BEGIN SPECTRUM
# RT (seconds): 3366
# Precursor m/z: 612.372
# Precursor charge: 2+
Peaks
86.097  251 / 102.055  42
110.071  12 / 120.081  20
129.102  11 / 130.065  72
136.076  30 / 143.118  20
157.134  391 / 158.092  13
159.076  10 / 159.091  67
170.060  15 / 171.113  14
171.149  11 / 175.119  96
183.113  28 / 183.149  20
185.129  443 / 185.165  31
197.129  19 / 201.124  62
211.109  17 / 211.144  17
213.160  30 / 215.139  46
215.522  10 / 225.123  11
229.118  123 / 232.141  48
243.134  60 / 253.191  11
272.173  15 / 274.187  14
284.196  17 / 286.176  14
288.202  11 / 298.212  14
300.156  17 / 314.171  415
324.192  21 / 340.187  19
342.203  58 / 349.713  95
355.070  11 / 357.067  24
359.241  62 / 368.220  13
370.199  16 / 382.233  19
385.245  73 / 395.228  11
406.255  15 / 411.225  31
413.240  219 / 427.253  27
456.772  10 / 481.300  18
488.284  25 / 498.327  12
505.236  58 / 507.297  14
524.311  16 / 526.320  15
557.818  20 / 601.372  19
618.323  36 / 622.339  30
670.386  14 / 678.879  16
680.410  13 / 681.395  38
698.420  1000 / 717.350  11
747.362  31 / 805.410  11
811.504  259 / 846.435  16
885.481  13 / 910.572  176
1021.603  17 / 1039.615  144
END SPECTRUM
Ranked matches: {"ALEVIPLEALR": "99%"}
PTMs: none | Explained intensity: 84% | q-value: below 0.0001 | Organism: Frankia alni | Measured neutral mass: 1222.729 Da | Stretches of unproven order: A1-L2
Ion assignments: y6 (698.420), b2 (185.129), b3 (314.171), a2 (157.134), y7 (811.504), imm(L/I) (86.097), b4 (413.240), y8 (910.572), y9 (1039.615), int. EV (229.118), y1 (175.119), y6 2+ (349.713), a4 (385.245), y3 (359.241), int. EV-CO (201.124), int. LE (243.134), int. LEV (342.203), int. LE-CO (215.139), imm(E) (102.055), y6-NH3 (681.395), int. PLEA (411.225), int. VI-CO (185.165), int. VI (213.160), int. LEAL (427.253), y4 (488.284), int. LEV-H2O (324.192), int. IP-CO (183.149), y5 (601.372), int. PLE (340.187), int. EV-H2O (211.109), y9-H2O (1021.603), int. IP (211.144), int. PLEAL (524.311), y7 2+ (406.255), b5 (526.320), a3 (286.176), y6-H2O (680.410), y1-NH3 (158.092), a5 (498.327), y2 (288.202), int. LE-H2O (225.123), b4-H2O (395.228)

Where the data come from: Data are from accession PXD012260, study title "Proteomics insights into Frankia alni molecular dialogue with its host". The sample originates from Frankia alni ACN14a. Digestion protease: trypsin. The measurements were made on Q Exactive.